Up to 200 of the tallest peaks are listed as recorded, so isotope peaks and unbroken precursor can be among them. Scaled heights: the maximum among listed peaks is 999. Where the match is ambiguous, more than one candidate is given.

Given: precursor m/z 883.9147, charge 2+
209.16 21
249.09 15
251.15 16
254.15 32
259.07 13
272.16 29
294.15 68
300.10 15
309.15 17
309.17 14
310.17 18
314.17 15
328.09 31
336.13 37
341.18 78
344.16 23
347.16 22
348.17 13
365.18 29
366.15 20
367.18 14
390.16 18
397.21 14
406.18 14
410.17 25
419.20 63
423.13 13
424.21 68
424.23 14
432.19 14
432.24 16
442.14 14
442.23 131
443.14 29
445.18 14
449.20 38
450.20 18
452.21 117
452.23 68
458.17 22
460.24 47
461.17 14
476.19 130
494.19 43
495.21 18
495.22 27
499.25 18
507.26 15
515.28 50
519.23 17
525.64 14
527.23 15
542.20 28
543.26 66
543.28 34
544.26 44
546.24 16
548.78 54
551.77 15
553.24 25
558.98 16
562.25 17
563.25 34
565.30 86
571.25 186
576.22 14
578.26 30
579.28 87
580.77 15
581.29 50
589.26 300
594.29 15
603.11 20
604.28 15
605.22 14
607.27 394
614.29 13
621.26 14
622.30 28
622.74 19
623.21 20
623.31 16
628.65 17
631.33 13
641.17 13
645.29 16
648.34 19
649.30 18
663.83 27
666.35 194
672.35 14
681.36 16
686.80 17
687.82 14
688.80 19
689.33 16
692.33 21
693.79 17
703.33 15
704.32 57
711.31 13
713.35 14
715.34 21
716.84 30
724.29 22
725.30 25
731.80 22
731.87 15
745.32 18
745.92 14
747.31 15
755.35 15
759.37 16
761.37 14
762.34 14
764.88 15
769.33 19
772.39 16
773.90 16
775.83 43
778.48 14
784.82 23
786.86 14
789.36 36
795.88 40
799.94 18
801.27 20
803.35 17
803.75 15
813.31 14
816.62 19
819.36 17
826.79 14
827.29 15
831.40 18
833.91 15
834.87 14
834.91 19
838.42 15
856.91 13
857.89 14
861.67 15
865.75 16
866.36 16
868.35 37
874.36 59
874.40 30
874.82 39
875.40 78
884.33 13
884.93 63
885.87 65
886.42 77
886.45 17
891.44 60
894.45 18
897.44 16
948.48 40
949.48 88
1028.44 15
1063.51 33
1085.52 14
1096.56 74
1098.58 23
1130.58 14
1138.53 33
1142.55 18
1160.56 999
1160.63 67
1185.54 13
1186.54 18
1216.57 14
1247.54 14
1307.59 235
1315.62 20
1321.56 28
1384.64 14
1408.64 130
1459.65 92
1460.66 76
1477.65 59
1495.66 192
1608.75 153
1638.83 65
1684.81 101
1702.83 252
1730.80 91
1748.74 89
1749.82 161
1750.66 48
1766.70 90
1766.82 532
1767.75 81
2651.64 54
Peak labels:
  294.15 y2 +M(ox)K
  365.18 y3 +A
  452.21 y4 +S
  565.30 y5 +L
  666.35 y6 +T
  948.48 y9 +GPQ
  1063.51 y10 +D
  1160.56 y11 +P
  1307.59 y12 +M(ox)
  1408.64 y13 +T
  1495.66 y14 +S
  1608.75 y15 +L
  272.16 b3 +SAL
  460.24 b5 +ST
  607.27 b6 +M(ox)
  704.32 b7 +P
  819.36 b8 +D
  1315.62 b13
  648.34 y6-H2O
  1096.56 y11-CH4SO
  1142.55 y11-H2O
  645.29 y12-H2O(2+)
  1477.65 y14-H2O
  795.88 y15-H2O(2+)
  831.40 y16-H2O(2+)
  254.15 b3-H2O
  341.18 b4-H2O
  442.23 b5-H2O
  589.26 b6-H2O
  755.35 b8-CH4SO
  1138.53 b12-CH4SO
  1384.64 b14-H2O
  432.24 a5
  579.28 a6
  875.40 prec-NH3(2+)
  1766.82 prec
  249.09 internal-TM(ox)
  419.20 internal-LSAM(ox)
  461.17 internal-TM(ox)PD
  495.22 internal-PDGPQ
Matches:
#1 SALSTM(ox)PDGPQTLSAM(ox)K (confident, 99%)
Molecular formula: C72H123N19O28S2
Matched intensity: 49%
Measured neutral mass: 1765.815 Da

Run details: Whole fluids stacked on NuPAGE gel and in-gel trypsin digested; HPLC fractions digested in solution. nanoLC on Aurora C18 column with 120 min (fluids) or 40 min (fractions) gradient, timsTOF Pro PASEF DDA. Peptides were produced with trypsin as the protease. Tandem mass spectra were obtained on timsTOF Pro.